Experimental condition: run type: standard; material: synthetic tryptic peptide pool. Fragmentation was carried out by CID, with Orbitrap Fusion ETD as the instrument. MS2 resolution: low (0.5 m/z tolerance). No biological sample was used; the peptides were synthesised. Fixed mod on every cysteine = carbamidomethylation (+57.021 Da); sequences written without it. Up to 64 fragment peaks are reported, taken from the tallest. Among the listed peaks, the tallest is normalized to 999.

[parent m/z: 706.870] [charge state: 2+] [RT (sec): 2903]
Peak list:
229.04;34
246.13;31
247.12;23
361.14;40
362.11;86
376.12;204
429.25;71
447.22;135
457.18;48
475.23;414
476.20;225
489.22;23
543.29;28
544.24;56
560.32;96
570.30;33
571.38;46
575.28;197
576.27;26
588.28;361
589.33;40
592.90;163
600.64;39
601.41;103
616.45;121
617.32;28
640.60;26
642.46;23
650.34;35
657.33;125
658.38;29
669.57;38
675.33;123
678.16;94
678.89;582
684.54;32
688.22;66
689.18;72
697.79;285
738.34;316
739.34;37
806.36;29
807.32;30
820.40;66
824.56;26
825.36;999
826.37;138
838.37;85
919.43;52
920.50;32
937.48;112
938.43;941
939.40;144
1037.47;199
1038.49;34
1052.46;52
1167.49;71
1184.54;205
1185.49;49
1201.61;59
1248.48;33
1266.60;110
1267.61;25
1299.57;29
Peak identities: b2 229.04, y2 246.13, y3 361.14, b3 376.12, a4 447.22, b4-H2O 457.18, b4 475.23, y4 476.20, a5 560.32, b5-H2O 570.30, y5 575.28, y5+i 576.27, b5 588.28, b5+i 589.33, y10^2 592.90, y11^2 650.34, b6-H2O 657.33, b6-H2O+i 658.38, b6 675.33, precursor-H2O^2 697.79, y6 738.34, y6+i 739.34, y7-H2O 807.32, b7-H2O 820.40, y7 825.36, y7+i 826.37, b7 838.37, b8-H2O 919.43, b8 937.48, y8 938.43, y8+i 939.40, y9 1037.47, y9+i 1038.49, b9 1052.46, b10 1167.49, y10 1184.54, y10+i 1185.49, b11 1266.60, b11+i 1267.61, y11 1299.57
Possible peptides:
1) IDFVLSYVDDVK - confident
Formula: C66H101N13O21
Theoretical neutral mass: 1411.7235 Da
Matched intensity: 79%
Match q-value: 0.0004
Stretches of unproven order: none